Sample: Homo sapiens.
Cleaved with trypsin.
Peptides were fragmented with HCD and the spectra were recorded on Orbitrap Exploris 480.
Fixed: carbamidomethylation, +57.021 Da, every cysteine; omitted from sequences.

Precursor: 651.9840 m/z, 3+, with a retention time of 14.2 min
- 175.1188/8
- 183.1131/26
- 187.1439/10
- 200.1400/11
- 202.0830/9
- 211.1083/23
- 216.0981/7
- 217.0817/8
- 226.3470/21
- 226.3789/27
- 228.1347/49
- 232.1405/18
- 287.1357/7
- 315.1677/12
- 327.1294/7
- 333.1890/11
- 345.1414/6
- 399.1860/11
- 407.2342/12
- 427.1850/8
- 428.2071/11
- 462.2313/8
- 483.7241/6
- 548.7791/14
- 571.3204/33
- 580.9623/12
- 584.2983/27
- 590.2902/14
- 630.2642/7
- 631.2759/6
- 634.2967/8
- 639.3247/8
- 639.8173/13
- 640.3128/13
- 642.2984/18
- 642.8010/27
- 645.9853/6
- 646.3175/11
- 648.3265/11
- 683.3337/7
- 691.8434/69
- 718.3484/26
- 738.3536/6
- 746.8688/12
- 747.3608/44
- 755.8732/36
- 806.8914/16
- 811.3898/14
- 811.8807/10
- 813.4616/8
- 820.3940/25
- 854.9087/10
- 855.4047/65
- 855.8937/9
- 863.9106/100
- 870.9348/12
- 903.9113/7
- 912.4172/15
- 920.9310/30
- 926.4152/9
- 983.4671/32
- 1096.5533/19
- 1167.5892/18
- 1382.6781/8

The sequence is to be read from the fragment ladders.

With m/z 651.9840 and charge 3+, the precursor has a neutral mass of 1952.930 Da.

Starting from water plus a proton (19.018), the y series reads from the C-terminus:
y1 175.1188: +156.1010 = R
y2 232.1405: +57.0217 = G
y3 333.1890: +101.0485 = T
y4 462.2313: +129.0423 = E
y5 590.2902: +128.0589 = Q
y6 718.3484: +128.0582 = Q
y7 855.4047: +137.0563 = H
y8 983.4671: +128.0624 = Q
y9 1096.5533: +113.0862 = L/I
y10 1167.5892: +71.0359 = A
y12 1382.6781: +215.0889 = a gap (could be N + T, or Q + S, in either order)
Intact peptide (MH+) less the final y ion: 571.26 = unidentified residues

b series (read from the N-terminus; start 1.007, a proton):
b2 228.1347: +227.1274 = a gap (could be A + R, or L/I + N, or Q + V, in either order)
b3 315.1677: +87.0330 = S

Joining the ladders at b 315.1677 and y 1382.6781: 257.10 = a gap (could be A + W, or C(+57.02) + P, or E + Q, in either order)

That gives [gap 227.1274]S[gap 257.10][gap 215.0889]ALQHQQETGR; these steps do not settle the rest. L is written for L/I.

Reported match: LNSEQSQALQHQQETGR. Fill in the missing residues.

227.1274 Da is LN, whose residues add up to 227.127.
257.10 Da is EQ, whose residues add up to 257.101.
215.0889 Da is SQ, whose residues add up to 215.091.
Total: 1952.930 Da calculated, 1952.930 Da from the precursor.

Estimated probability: 0.99
What each peak is: {"175.1188": "y1", "200.1400": "a2", "202.0830": "int(NS)", "211.1083": "b2-NH3", "216.0981": "int(QS)", "217.0817": "int(SE)", "228.1347": "b2", "232.1405": "y2", "287.1357": "y5-NH3 2+", "315.1677": "b3", "327.1294": "int(SEQ-H2O)", "333.1890": "y3", "345.1414": "int(SEQ)", "427.1850": "b4-NH3", "428.2071": "y7 2+", "462.2313": "y4", "483.7241": "y8-NH3 2+", "548.7791": "y9 2+", "584.2983": "y10 2+", "590.2902": "y5", "639.3247": "y11-H2O 2+", "639.8173": "y11-NH3 2+", "645.9853": "precursor-H2O 3+", "646.3175": "precursor-H2O 3+ iso1", "648.3265": "y11 2+", "683.3337": "y12-NH3 2+", "691.8434": "y12 2+", "718.3484": "y6", "738.3536": "b13-NH3 2+", "746.8688": "b13 2+", "747.3608": "y13-NH3 2+", "755.8732": "y13 2+", "811.3898": "b14 2+", "811.8807": "y14-NH3 2+", "820.3940": "y14 2+", "854.9087": "y15-H2O 2+", "855.4047": "y7", "863.9106": "y15 2+", "912.4172": "y16-NH3 2+", "920.9310": "y16 2+", "983.4671": "y8", "1096.5533": "y9", "1167.5892": "y10", "1382.6781": "y12"}